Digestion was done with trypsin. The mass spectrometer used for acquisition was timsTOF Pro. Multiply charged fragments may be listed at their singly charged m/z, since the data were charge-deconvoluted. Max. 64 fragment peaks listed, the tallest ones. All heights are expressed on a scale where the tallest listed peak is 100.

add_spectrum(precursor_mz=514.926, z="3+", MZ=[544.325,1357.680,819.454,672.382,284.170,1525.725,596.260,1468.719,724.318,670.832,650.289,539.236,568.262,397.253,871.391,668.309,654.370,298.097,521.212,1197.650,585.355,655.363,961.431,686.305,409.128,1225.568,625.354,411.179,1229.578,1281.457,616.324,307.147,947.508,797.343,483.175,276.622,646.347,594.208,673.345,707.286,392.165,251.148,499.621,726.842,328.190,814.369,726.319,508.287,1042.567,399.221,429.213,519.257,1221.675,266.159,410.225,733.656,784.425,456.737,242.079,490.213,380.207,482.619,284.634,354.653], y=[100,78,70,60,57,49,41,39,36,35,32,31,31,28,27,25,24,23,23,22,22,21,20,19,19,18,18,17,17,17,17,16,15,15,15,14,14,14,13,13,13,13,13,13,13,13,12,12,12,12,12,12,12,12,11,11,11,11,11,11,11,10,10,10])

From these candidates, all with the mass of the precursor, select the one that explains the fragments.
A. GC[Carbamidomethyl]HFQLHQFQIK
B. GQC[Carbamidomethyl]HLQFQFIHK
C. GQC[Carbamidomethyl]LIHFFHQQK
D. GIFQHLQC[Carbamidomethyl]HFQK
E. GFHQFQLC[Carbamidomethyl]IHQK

B
Matching the b and y ions to the spectrum gives 0 for A, 13 for B, 2 for C, 1 for D and 0 for E.

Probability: 0.99
Labelled peaks: {"y4": 544.325, "y10": 1357.680, "y6": 819.454, "y5": 672.382, "y2": 284.170, "b5": 596.260, "y11-NH3": 1468.719, "b6": 724.318, "y10-NH3++": 670.832, "int. QC[Carbamidomethyl]HL": 539.236, "a5": 568.262, "y3": 397.253, "b7": 871.391, "int. C[Carbamidomethyl]H": 298.097, "y9": 1197.650, "int. C[Carbamidomethyl]HL": 411.179, "y7": 947.508, "b4": 483.175, "b6-NH3": 707.286, "int. HL": 251.148, "y2-H2O": 266.159, "y6++": 410.225}